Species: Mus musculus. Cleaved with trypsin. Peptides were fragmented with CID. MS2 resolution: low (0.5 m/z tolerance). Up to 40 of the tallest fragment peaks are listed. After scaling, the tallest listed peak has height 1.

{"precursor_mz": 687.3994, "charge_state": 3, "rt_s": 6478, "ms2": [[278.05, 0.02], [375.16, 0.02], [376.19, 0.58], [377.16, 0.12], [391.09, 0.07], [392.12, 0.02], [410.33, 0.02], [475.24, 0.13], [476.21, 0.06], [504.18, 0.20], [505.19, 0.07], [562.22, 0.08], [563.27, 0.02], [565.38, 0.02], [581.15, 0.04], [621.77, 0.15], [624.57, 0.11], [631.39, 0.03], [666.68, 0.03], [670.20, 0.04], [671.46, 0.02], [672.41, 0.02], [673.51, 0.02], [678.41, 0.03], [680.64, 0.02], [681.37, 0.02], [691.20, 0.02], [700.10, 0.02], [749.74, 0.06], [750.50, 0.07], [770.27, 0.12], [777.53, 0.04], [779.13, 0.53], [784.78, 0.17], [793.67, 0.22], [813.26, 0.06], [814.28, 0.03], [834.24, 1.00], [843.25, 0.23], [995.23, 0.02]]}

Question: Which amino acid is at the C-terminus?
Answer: Lysine [K].

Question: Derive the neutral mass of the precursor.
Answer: 2059.176 Da [(m/z − 1.00728) × 3].

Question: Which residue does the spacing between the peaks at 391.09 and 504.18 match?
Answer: Delta = 113.09; match: leucine or isoleucine (L/I) (residue mass 113.08).

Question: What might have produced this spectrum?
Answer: YNIIPVLSDILQESVK(+229.16) (confidence 0.99)

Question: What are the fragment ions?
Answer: 278.05 = b2, 376.19 = y1, 377.16 = y1 isotope, 391.09 = b3, 392.12 = b3 isotope, 475.24 = y2, 504.18 = b4, 505.19 = b4 isotope, 562.22 = y3, 563.27 = y3 isotope, 621.77 = b11++, 624.57 = y9++, 691.20 = y4, 749.74 = b13++, 770.27 = y12-NH3++ or y12-H2O++, 779.13 = y12++, 784.78 = b14-H2O++ or b14-NH3++, 793.67 = b14++, 813.26 = b7, 814.28 = b7 isotope, 834.24 = b15-H2O++, 843.25 = b15++